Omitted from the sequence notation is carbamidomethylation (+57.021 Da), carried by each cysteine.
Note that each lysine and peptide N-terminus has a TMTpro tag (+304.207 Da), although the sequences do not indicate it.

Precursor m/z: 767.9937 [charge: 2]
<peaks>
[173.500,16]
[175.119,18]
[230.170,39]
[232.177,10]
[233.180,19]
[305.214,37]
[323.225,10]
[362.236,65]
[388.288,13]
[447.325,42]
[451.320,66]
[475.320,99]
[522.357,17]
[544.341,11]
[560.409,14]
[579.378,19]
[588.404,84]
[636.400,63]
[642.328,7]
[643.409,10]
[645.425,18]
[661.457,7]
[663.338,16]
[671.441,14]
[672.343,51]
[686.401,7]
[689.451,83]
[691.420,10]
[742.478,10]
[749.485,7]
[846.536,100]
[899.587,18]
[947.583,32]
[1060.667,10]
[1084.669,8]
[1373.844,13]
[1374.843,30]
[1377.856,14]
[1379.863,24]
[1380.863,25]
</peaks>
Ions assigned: 305.21 cleaved tag | 362.24 b1 | 447.33 a2 | 451.32 y1 | 475.32 b2 | 522.36 y2 | 560.41 a3 | 579.38 y3 | 588.40 b3 | 636.40 y4 | 661.46 a4 | 671.44 b4-H2O | 689.45 b4 | 749.49 y5 | 846.54 y6 | 899.59 b6 | 947.58 y7 | 1060.67 y8 | 1084.67 b9
Possible peptides:
1. GIITPIGGAK (prob. 99%)
Modifications: only the fixed ones; Formula: C58[13C]14H125N13[15N]4O18; Monoisotopic mass: 1533.9740 Da; Error: -0.7 ppm; Precursor neutral mass: 1533.973 Da

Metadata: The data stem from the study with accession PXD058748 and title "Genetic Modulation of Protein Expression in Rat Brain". The sample was prepared from Rattus norvegicus. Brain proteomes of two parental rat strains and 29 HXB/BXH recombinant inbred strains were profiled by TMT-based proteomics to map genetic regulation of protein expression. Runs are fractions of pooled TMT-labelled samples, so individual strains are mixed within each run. Recorded for this sample: material: whole brain. Digestion: trypsin. Fragment spectra were generated by HCD and measured on Orbitrap Fusion.